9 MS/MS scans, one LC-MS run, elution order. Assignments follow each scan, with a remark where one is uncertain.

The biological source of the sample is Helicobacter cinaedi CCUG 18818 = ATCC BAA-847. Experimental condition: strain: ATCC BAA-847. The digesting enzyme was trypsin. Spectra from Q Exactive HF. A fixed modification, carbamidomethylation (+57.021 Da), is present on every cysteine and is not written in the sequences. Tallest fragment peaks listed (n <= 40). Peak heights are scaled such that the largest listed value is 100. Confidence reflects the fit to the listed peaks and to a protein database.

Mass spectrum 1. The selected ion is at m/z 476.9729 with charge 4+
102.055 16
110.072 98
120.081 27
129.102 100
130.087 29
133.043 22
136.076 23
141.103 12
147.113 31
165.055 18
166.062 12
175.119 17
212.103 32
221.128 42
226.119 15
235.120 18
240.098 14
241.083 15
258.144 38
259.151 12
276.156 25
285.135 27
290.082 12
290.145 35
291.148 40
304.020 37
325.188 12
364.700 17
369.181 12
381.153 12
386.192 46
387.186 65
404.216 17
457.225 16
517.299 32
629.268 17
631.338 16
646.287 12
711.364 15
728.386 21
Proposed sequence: TFHAGDKCEEPNLQEK selected as M+2 0.99
Annotated peaks:
| m/z | ion |
|---|---|
| 102.055 | Imm-E |
| 110.072 | Imm-H |
| 120.081 | Imm-F |
| 129.102 | y1-H2O |
| 130.087 | y1-NH3 |
| 133.043 | Imm-C(cam) |
| 147.113 | y1 |
| 212.103 | internal-PN |
| 221.128 | a2 |
| 258.144 | y2-H2O |
| 259.151 | y4++ |
| 276.156 | y2 |
| 285.135 | internal-FH |
| 290.082 | internal-CE |
| 325.188 | internal-PNL |
| 364.700 | y6++ |
| 381.153 | internal-HAGD |
| 387.186 | y3-NH3 |
| 404.216 | y3 |
| 457.225 | b4 |
| 517.299 | y4 |
| 629.268 | b6 |
| 631.338 | y5 |
| 711.364 | y6-NH3 |
| 728.386 | y6 |

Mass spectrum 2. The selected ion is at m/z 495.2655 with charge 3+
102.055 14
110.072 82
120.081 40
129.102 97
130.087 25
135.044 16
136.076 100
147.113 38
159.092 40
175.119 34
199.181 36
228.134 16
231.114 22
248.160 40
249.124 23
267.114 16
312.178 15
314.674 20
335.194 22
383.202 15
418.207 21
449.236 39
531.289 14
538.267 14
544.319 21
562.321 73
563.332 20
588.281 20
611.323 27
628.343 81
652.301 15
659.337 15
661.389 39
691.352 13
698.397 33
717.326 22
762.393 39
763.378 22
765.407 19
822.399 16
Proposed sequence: GKLESGSYVLNSTK selected as M+1 0.99
Annotated peaks:
| m/z | ion |
|---|---|
| 102.055 | Imm-E |
| 129.102 | y1-H2O |
| 130.087 | y1-NH3 |
| 136.076 | Imm-Y |
| 147.113 | y1 |
| 248.160 | y2 |
| 335.194 | y3 |
| 449.236 | y4 |
| 562.321 | y5 |
| 659.337 | b7 |
| 661.389 | y6 |
| 822.399 | b8 |

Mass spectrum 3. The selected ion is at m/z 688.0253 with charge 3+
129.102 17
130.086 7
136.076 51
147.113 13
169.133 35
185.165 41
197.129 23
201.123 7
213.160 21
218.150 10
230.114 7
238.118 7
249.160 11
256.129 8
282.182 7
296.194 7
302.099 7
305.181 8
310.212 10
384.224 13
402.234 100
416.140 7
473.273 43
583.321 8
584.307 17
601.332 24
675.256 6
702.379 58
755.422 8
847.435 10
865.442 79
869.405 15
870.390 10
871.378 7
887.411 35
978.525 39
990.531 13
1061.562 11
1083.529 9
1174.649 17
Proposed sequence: IVSATNN[Deamidated]GEPVIYTQAPSAK selected as M+1 0.75; else IVSATN[Deamidated]NGEPVIYTQAPSAK selected as M+1 0.15
Annotated peaks (best match):
| m/z | ion |
|---|---|
| 129.102 | y1-H2O |
| 130.086 | y1-NH3 |
| 136.076 | Imm-Y |
| 147.113 | y1 |
| 169.133 | internal-PV-CO |
| 185.165 | a2 |
| 197.129 | internal-PV |
| 201.123 | y2-NH3 |
| 213.160 | b2 |
| 218.150 | y2 |
| 230.114 | internal-TQ |
| 238.118 | internal-APS-H2O |
| 256.129 | internal-APS |
| 282.182 | b3-H2O |
| 302.099 | internal-N[Deamidated]GE |
| 305.181 | y3 |
| 310.212 | internal-PVI |
| 384.224 | y4-H2O |
| 402.234 | y4 |
| 416.140 | internal-NN[Deamidated]GE |
| 473.273 | y5 |
| 583.321 | y6-H2O |
| 584.307 | y6-NH3 |
| 601.332 | y6 |
| 702.379 | y7 |
| 847.435 | y8-H2O |
| 865.442 | y8 |
| 869.405 | b9-H2O |
| 870.390 | b9-NH3 |
| 887.411 | b9 |
| 978.525 | y9 |
| 1083.529 | b11 |
| 1174.649 | y11 |

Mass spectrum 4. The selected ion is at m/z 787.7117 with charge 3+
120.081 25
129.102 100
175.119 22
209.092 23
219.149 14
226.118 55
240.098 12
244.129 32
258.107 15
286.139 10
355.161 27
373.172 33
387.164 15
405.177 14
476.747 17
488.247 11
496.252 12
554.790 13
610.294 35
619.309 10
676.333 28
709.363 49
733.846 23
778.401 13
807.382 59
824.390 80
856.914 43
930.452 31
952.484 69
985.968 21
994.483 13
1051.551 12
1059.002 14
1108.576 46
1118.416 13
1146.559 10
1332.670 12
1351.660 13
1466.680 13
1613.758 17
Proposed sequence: DKEQFVFDNEGVKDVNSAYR selected as M+1 0.99
Annotated peaks:
| m/z | ion |
|---|---|
| 120.081 | Imm-F |
| 175.119 | y1 |
| 226.118 | b2-H2O |
| 240.098 | internal-EQ-H2O |
| 244.129 | b2 |
| 258.107 | internal-EQ |
| 286.139 | internal-EGV |
| 355.161 | b3-H2O |
| 373.172 | b3 |
| 387.164 | internal-EQF-H2O |
| 405.177 | internal-EQF |
| 476.747 | y8++ |
| 496.252 | y4 |
| 554.790 | y10++ |
| 610.294 | y5 |
| 619.309 | y11++ |
| 676.333 | y12++ |
| 709.363 | y6 |
| 733.846 | y13++ |
| 807.382 | y14++ |
| 824.390 | y7 |
| 856.914 | y15++ |
| 930.452 | y16++ |
| 952.484 | y8 |
| 985.968 | y17-NH3++ |
| 994.483 | y17++ |
| 1051.551 | y9 |
| 1059.002 | y18++ |
| 1108.576 | y10 |
| 1351.660 | y12 |
| 1466.680 | y13 |
| 1613.758 | y14 |

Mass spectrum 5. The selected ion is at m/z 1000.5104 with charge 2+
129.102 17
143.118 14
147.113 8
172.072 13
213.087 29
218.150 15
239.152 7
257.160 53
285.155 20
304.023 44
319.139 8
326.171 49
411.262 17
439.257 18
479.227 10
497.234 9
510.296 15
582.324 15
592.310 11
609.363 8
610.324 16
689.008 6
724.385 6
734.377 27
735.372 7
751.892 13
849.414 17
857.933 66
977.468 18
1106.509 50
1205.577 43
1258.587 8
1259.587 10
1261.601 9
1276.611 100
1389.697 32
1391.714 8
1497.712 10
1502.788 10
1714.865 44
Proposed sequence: GGGIPDLIAVEQDTSRGDAK selected as M+1 0.99
Annotated peaks:
| m/z | ion |
|---|---|
| 129.102 | y1-H2O |
| 147.113 | y1 |
| 172.072 | b3 |
| 213.087 | internal-PD |
| 218.150 | y2 |
| 257.160 | a4 |
| 285.155 | b4 |
| 326.171 | internal-IPD |
| 439.257 | internal-IPDL |
| 479.227 | b6-H2O |
| 497.234 | b6 |
| 510.296 | internal-PDLIA |
| 582.324 | a7 |
| 592.310 | b7-H2O |
| 609.363 | internal-PDLIAV |
| 610.324 | b7 |
| 734.377 | y7 |
| 751.892 | y14++ |
| 849.414 | y8 |
| 857.933 | y16++ |
| 977.468 | y9 |
| 1106.509 | y10 |
| 1205.577 | y11 |
| 1258.587 | y12-H2O |
| 1259.587 | y12-NH3 |
| 1276.611 | y12 |
| 1389.697 | y13 |
| 1502.788 | y14 |
| 1714.865 | y16 |

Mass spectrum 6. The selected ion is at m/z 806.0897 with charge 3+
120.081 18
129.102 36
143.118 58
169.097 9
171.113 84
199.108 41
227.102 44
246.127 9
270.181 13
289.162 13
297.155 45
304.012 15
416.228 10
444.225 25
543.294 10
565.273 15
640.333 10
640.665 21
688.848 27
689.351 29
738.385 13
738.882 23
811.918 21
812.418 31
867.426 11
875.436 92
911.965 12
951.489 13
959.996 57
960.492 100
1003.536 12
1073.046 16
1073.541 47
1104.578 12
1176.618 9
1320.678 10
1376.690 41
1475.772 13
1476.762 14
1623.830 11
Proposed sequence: AVVPEPAQFVGGSATKPNVFEGGR selected as M+2 0.90
Annotated peaks:
| m/z | ion |
|---|---|
| 120.081 | Imm-F |
| 143.118 | a2 |
| 169.097 | internal-PA |
| 171.113 | b2 |
| 199.108 | internal-PE-CO |
| 227.102 | internal-PE |
| 270.181 | b3 |
| 289.162 | y3 |
| 297.155 | internal-PAQ |
| 444.225 | internal-PAQF |
| 543.294 | internal-PAQFV |
| 565.273 | y5 |
| 688.848 | y14++ |
| 689.351 | y14++ isotope |
| 738.385 | y15++ |
| 738.882 | y15++ isotope |
| 811.918 | y16++ |
| 812.418 | y16++ isotope |
| 867.426 | y17-NH3++ |
| 875.436 | y8 |
| 951.489 | y19-NH3++ |
| 959.996 | y19++ |
| 960.492 | y19++ isotope |
| 1003.536 | y9 |
| 1073.046 | y21++ |
| 1073.541 | y21++ isotope |
| 1104.578 | y10 |
| 1376.690 | y14 |
| 1475.772 | y15 |

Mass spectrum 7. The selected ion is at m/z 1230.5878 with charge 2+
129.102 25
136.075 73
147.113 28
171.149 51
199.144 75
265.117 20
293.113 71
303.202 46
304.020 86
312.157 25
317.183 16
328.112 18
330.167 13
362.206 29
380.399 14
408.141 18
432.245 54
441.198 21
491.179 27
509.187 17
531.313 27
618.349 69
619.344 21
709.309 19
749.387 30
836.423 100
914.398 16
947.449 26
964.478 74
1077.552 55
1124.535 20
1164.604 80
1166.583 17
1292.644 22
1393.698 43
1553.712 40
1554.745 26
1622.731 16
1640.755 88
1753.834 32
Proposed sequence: VVYEN[Deamidated]TLSCTQSLQSMSVEGVK 0.85
Annotated peaks:
| m/z | ion |
|---|---|
| 129.102 | y1-H2O |
| 136.075 | Imm-Y |
| 147.113 | y1 |
| 171.149 | a2 |
| 199.144 | b2 |
| 265.117 | internal-YE-CO |
| 293.113 | internal-YE |
| 303.202 | y3 |
| 312.157 | internal-N[Deamidated]TL-H2O |
| 330.167 | internal-N[Deamidated]TL |
| 362.206 | b3 |
| 408.141 | internal-YEN[Deamidated] |
| 432.245 | y4 |
| 509.187 | internal-YEN[Deamidated]T |
| 531.313 | y5 |
| 618.349 | y6 |
| 749.387 | y7 |
| 836.423 | y8 |
| 947.449 | y9-NH3 |
| 964.478 | y9 |
| 1077.552 | y10 |
| 1164.604 | y11 |
| 1292.644 | y12 |
| 1393.698 | y13 |
| 1553.712 | y14 |
| 1622.731 | y15-H2O |
| 1640.755 | y15 |
| 1753.834 | y16 |

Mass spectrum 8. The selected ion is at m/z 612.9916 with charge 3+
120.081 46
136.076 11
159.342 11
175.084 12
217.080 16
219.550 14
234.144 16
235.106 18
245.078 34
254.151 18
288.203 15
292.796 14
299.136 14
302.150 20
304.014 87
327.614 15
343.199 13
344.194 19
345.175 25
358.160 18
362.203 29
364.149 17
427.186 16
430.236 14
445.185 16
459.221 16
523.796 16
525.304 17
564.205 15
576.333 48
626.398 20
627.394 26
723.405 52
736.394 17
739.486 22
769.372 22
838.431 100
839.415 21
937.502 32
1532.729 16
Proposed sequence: ITQSIN[Deamidated]ELVDFTLQSK 0.90
Annotated peaks:
| m/z | ion |
|---|---|
| 120.081 | Imm-F |
| 217.080 | internal-N[Deamidated]E-CO |
| 234.144 | y2 |
| 245.078 | internal-N[Deamidated]E |
| 343.199 | b3 |
| 344.194 | y3-H2O |
| 345.175 | y3-NH3 |
| 358.160 | internal-IN[Deamidated]E |
| 362.203 | y3 |
| 364.149 | internal-DFT |
| 430.236 | b4 |
| 525.304 | b5-H2O |
| 576.333 | y5 |
| 723.405 | y6 |
| 769.372 | b7-H2O |
| 838.431 | y7 |
| 937.502 | y8 |

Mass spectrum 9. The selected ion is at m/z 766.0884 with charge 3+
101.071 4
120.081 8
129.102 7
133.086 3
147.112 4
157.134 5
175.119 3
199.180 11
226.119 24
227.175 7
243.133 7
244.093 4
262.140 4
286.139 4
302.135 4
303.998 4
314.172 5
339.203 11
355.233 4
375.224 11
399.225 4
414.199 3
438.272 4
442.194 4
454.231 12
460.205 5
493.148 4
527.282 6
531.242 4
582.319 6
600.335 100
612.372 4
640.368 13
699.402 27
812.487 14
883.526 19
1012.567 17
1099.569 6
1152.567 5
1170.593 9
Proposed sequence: LIQDGIGTSVDAIEAIVPQIDK selected as M+1 0.99
Annotated peaks:
| m/z | ion |
|---|---|
| 101.071 | Imm-Q |
| 129.102 | y1-H2O |
| 147.112 | y1 |
| 199.180 | a2 |
| 226.119 | internal-PQ |
| 227.175 | b2 |
| 243.133 | internal-IE |
| 244.093 | internal-QD |
| 262.140 | y2 |
| 286.139 | internal-DGI |
| 302.135 | internal-SVD |
| 314.172 | internal-AIE |
| 339.203 | internal-PQI |
| 355.233 | b3 |
| 375.224 | y3 |
| 399.225 | internal-VDAI |
| 414.199 | internal-IQDG |
| 438.272 | internal-IVPQ |
| 454.231 | internal-PQID |
| 527.282 | b5 |
| 582.319 | y5-H2O |
| 600.335 | y5 |
| 612.372 | a6 |
| 640.368 | b6 |
| 699.402 | y6 |
| 812.487 | y7 |
| 883.526 | y8 |
| 1012.567 | y9 |
| 1099.569 | b11 |
| 1170.593 | b12 |